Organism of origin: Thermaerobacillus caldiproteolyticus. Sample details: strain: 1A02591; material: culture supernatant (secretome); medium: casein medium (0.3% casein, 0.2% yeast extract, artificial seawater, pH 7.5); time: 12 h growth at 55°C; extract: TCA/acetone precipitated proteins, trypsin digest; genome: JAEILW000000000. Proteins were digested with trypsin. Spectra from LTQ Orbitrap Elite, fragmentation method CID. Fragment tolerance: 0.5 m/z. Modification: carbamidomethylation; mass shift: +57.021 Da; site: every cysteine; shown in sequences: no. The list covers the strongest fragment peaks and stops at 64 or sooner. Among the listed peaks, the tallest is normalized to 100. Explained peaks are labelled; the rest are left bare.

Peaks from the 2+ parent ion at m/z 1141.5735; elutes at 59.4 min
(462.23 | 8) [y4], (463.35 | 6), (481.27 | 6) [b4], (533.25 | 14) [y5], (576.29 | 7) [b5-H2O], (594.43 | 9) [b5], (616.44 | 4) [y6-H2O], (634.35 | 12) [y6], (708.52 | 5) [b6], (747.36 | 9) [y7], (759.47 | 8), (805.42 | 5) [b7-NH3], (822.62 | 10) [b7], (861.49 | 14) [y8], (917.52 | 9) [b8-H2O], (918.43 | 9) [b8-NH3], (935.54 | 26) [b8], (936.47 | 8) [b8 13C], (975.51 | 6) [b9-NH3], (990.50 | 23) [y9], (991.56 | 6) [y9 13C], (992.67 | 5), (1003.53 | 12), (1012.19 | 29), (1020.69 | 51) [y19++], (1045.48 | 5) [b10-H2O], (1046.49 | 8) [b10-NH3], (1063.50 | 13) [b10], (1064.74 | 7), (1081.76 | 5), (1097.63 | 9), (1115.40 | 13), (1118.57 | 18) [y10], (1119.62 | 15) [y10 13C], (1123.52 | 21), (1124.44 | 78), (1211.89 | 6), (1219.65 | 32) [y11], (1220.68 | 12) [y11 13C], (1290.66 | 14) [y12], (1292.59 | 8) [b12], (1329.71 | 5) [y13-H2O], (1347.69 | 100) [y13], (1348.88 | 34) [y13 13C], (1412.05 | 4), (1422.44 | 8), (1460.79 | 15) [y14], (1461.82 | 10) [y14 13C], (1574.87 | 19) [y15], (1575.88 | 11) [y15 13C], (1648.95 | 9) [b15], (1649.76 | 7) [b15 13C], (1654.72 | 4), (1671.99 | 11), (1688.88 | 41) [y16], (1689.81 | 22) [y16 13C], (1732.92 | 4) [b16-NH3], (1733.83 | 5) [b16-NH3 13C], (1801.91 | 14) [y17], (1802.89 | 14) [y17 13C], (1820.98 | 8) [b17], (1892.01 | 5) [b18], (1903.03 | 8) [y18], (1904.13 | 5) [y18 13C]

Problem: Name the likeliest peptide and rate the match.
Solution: LEHTINNLGATQENLTAAESR
Confidence: 99%
Other possibilities: nothing close

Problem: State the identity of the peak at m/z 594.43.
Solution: mz=594.43; ion=b5; description=the first 5 residues (LEHTI), charge 1+